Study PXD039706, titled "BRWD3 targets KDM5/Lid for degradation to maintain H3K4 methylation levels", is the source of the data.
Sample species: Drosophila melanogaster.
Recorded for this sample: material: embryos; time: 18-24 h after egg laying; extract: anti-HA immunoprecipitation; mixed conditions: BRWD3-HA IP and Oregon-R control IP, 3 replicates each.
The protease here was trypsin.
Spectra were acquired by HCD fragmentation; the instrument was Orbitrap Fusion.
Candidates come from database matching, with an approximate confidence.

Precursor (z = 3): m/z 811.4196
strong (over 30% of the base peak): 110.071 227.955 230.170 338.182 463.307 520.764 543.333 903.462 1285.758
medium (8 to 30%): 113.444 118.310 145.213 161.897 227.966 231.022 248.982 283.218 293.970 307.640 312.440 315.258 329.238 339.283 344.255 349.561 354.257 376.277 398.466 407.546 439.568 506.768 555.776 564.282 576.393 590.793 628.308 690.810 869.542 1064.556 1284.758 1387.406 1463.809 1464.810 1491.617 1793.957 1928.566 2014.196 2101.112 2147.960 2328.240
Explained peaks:
376.277  y1
463.307  y2
576.393  y3
1064.556  y7
329.238  b1
543.333  b3
903.462  b7
520.764  b8++
564.282  b9++
628.308  b11++
590.793  b10-H2O++
110.071  immonium H
230.170  intact tag
Best hit: (tmt)-VVDSGTDHSAGINDMQLSK(tmt) (0.99)
PTMs: a TMT 6/10/11-plex tag on the N-terminus and a TMT 6/10/11-plex tag on K19
Elemental formula: C96[13C]8H172N26[15N]2O36S
Share of listed intensity explained: 39%
Bond coverage: 10 of 18
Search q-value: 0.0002
Protein match: Eukaryotic translation initiation factor 3 subunit I (eIF3i, O02195)
Position in protein: 182-200
Observed mass: 2431.237 Da